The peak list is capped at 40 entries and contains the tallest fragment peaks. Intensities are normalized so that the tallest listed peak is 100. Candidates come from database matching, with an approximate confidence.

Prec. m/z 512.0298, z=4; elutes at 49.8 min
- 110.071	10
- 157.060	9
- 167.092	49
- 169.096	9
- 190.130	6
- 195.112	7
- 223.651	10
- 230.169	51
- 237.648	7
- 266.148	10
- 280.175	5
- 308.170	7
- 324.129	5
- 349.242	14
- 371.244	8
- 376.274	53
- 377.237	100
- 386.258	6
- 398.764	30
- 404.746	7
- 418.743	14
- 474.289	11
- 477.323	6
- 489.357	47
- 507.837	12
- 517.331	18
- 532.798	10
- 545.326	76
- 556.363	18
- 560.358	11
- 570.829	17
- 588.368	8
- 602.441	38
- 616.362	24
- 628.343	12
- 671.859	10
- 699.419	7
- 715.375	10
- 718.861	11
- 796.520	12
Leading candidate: [TMT6plex]-FPAASSDNTEH[Carbamidomethyl]LIK[TMT6plex]
Match probability: 0.90
Modified residues: a TMT 6/10/11-plex tag on the N-terminus, carbamidomethylation on H11 and a TMT 6/10/11-plex tag on K14
Precursor mass error: -4.6 ppm
Intensity explained: 73%
Backbone bonds with an ion: 11 of 13
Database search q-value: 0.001
Protein match: Phosphatidylinositol 3-kinase regulatory subunit alpha (Pik3r1, P26450)
Organism: Mus musculus
Stretches of unproven order: N8-E10
Annotation: 377.237 [b1], 545.326 [b3], 376.274 [y1], 230.169 [intact tag], 489.357 [y2], 602.441 [y3], 398.764 [y4(2+)], 616.362 [b4], 517.331 [a3], 570.829 [y7(2+)], 349.242 [a1], 628.343 [y8(2+)], 796.520 [y4], 474.289 [b2], 715.375 [y10(2+)], 110.071 [imm H], 671.859 [y9(2+)], 169.096 [internal PA], 588.368 [a4], 308.170 [internal H[Carbamidomethyl]L], 280.175 [internal H[Carbamidomethyl]L-CO], 324.129 [internal EH[Carbamidomethyl]]

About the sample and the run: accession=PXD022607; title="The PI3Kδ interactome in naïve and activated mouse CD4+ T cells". Sample source (organism): Mus musculus. Sample conditions: material: CD4+ T cell blasts; extract: streptavidin affinity purification; mixed: p110δ-AviTag vs control pull-down, unstimulated vs TCR-stimulated. Protein cleavage by trypsin. Data were collected with HCD fragmentation on Q Exactive Plus.